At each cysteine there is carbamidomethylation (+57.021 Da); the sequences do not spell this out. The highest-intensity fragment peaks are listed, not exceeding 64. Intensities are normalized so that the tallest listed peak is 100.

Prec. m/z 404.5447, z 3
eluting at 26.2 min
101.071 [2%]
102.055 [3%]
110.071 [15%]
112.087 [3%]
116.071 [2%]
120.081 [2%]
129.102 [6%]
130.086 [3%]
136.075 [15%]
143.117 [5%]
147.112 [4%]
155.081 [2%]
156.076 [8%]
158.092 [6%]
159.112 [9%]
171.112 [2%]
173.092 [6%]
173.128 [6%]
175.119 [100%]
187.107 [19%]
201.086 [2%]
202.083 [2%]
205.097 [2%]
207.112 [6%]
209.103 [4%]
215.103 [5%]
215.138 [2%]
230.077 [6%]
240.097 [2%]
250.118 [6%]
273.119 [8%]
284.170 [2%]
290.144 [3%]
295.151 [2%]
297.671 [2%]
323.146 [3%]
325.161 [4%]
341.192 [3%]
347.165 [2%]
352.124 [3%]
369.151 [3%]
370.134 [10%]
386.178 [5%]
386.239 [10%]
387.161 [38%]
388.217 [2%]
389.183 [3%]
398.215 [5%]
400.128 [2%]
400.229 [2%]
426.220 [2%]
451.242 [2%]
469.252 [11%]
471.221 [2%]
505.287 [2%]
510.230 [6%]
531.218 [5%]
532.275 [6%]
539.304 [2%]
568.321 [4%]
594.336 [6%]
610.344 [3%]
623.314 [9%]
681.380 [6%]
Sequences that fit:
- IEQCLVAGGHK, probable, 90%
Matched intensity: 15%
Bonds covered: 7 of 10
Observed mass: 1210.612 Da
Residues the ladder does not order: I1-C4
Marked peaks:
Q immonium 101.071
E immonium 102.055
H immonium 110.071
y1-H2O 129.102
y1-NH3 130.086
y1 147.112
a2 215.138
y2 284.170
y3 341.192
y4 398.215
y5 469.252
b4 531.218
y6 568.321

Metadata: The sample under study is from Marchantia polymorpha. enzyme=trypsin. MS instrument: Q Exactive Plus | fragmentation: HCD.